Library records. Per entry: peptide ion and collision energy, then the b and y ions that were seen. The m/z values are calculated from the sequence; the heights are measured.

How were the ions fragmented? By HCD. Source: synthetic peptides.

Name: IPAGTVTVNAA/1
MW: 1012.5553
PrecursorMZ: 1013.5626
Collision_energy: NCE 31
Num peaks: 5
211.1441 41 b2
440.2504 100 b5
539.3188 71 b6
640.3665 50 b7
739.4349 62 b8

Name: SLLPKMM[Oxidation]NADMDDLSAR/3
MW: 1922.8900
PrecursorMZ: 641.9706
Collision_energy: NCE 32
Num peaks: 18
175.1190 21 y1
201.1234 100 b2
246.1561 7 y2
314.2074 13 b3
333.1881 21 y3
446.2722 34 y4
559.2726 2 b10++
561.2991 28 y5
676.3260 46 y6
757.3258 13 y13++
805.8522 73 y14++
807.3665 19 y7
862.3942 22 y15++
922.3935 15 y8
993.4306 3 y9
1107.4735 4 y10
1254.5089 8 y11
1385.5494 3 y12

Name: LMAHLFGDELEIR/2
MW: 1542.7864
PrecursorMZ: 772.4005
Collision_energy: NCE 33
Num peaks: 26
175.1190 17 y1
245.1318 12 b2
288.2030 30 y2
316.1689 2 b3
417.2456 3 y3
453.2278 39 b4
530.3297 9 y4
566.3119 22 b5
614.8196 32 y10++
650.3383 13 y11++
659.3723 23 y5
713.3803 6 b6
715.8585 6 y12++
770.4018 1 b7
774.3992 5 y6
831.4207 40 y7
885.4287 3 b8
978.4891 100 y8
1014.4713 3 b9
1091.5731 64 y9
1127.5554 2 b10
1228.6321 12 y10
1256.5980 4 b11
1299.6692 9 y11
1369.6820 1 b12
1430.7097 1 y12

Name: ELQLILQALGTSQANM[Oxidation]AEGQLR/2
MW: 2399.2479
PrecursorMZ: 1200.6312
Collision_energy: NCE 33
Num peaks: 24
175.1190 16 y1
243.1339 14 b2
288.2030 11 y2
371.1925 100 b3
416.2616 3 y3
473.2831 46 y4
484.2766 83 b4
597.3607 45 b5
602.3256 13 y5
673.3628 18 y6
710.4447 17 b6
838.5033 8 b7
909.5404 31 b8
934.4411 10 y8
1005.4782 14 y9
1022.6245 3 b9
1133.5367 10 y10
1220.5688 24 y11
1321.6165 16 y12
1378.6379 72 y13
1491.7220 29 y14
1562.7592 24 y15
1690.8177 12 y16
1803.9017 11 y17

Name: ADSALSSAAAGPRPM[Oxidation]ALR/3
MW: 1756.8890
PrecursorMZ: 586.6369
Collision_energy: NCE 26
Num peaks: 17
175.1190 1 y1
187.0713 7 b2
274.1034 8 b3
345.1405 7 b4
428.7447 1 y7++
457.2555 4 y8++
458.2245 5 b5
492.7740 3 y9++
528.2925 6 y10++
545.2566 1 b6
563.8111 9 y11++
607.3271 26 y12++
650.8431 100 y13++
707.3852 53 y14++
742.9037 14 y15++
786.4197 17 y16++
843.9332 2 y17++

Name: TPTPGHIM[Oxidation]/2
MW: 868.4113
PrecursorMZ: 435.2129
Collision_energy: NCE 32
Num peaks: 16
166.0532 22 y1
199.1077 45 b2
279.1373 11 y2
285.6389 23 y5++
296.1479 1 b6++
300.1554 6 b3
336.1627 5 y6++
352.6899 3 b7++
384.6891 15 y7++
416.1962 14 y3
473.2177 12 y4
570.2704 100 y5
591.2885 4 b6
671.3181 24 y6
704.3726 1 b7
768.3709 3 y7

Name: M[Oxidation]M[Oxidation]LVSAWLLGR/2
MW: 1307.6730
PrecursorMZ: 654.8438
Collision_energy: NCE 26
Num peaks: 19
175.1190 7 y1
232.1404 22 y2
295.0781 50 b2
345.2245 19 y3
408.1621 43 b3
458.3085 18 y4
507.2306 45 b4
594.2626 6 b5
644.3879 22 y5
665.2997 4 b6
715.4250 18 y6
802.4570 100 y7
851.3790 4 b7
901.5254 64 y8
964.4631 5 b8
1014.6095 47 y9
1077.5471 5 b9
1134.5686 1 b10
1161.6449 2 y10

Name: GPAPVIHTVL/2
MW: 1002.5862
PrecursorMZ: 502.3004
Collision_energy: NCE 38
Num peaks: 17
132.1019 4 y1
155.0815 100 b2
226.1186 18 b3
231.1703 2 y2
323.1714 1 b4
332.2180 1 y3
336.6950 1 b7++
389.7447 2 y7++
422.2398 1 b5
469.2769 17 y4
535.3239 1 b6
582.3610 4 y5
672.3828 1 b7
681.4294 1 y6
773.4304 1 b8
778.4822 8 y7
849.5193 2 y8